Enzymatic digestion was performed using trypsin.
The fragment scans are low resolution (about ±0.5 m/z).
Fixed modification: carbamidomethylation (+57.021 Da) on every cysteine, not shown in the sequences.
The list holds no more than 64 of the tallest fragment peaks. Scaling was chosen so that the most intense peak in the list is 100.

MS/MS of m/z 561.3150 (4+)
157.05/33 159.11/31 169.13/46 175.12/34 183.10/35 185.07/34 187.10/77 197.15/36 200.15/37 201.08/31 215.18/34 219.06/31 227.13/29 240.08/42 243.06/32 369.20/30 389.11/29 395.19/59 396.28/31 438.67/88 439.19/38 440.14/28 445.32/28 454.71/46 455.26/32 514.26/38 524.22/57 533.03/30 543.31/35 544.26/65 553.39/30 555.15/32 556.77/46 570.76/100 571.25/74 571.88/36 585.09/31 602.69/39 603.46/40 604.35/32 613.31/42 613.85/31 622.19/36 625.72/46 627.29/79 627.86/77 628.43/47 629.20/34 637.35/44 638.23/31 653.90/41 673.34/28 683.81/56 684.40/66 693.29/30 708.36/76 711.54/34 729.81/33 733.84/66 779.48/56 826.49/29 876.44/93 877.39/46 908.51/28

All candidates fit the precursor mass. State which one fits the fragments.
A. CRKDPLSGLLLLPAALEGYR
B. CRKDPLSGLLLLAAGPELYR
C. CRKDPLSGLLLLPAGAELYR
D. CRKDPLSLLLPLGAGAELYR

Candidate A.

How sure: near certain, 99%
Annotated peaks: 157.05 is y1-H2O, 159.11 is b2^2+, 175.12 is y1, 395.19 is y3, 445.32 is b3, 514.26 is b9^2+, 524.22 is y4, 556.77 is precursor-H2O^4+, 570.76 is b10^2+, 627.29 is b11^2+, 637.35 is y5, 683.81 is b12^2+, 708.36 is y6, 779.48 is y7, 876.44 is y8, 877.39 is y8 iso1